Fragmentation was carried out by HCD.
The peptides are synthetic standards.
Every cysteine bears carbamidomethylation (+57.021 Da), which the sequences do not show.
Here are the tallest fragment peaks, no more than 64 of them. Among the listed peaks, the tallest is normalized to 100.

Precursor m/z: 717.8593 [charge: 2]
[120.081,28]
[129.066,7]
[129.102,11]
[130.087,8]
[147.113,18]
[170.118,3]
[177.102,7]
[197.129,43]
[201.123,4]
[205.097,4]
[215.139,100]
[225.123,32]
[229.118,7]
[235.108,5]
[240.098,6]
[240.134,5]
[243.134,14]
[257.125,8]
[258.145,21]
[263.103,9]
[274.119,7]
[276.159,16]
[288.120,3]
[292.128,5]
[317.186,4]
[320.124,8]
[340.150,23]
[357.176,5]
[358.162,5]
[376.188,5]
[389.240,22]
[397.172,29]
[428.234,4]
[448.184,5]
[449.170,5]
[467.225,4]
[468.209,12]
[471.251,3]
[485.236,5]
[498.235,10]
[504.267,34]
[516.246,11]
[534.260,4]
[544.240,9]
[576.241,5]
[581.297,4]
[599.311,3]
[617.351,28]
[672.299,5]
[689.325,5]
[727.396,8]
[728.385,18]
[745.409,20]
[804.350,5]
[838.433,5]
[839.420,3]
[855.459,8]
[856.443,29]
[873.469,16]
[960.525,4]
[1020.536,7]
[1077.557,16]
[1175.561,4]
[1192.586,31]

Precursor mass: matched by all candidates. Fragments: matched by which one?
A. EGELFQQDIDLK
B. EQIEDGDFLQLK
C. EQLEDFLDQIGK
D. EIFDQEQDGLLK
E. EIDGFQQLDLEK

Best fit: E

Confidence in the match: 0.99
Peak labels:
147.113 → y1
276.159 → y2
389.240 → y3
504.267 → y4
617.351 → y5
745.409 → y6
873.469 → y7
1020.536 → y8
1077.557 → y9
1192.586 → y10
243.134 → b2
358.162 → b3
129.102 → y1-H2O
130.087 → y1-NH3
258.145 → y2-H2O
727.396 → y6-H2O
728.385 → y6-NH3
855.459 → y7-H2O
856.443 → y7-NH3
428.234 → y7-H2O(2+)
1175.561 → y10-NH3
225.123 → b2-H2O
340.150 → b3-H2O
397.172 → b4-H2O
544.240 → b5-H2O
672.299 → b6-H2O
215.139 → a2
177.102 → int. GF-CO
201.123 → int. ID-CO
205.097 → int. GF
229.118 → int. ID
257.125 → int. QQ
320.124 → int. DGF
357.176 → int. QLD
448.184 → int. DGFQ
485.236 → int. QQLD
120.081 → imm(F)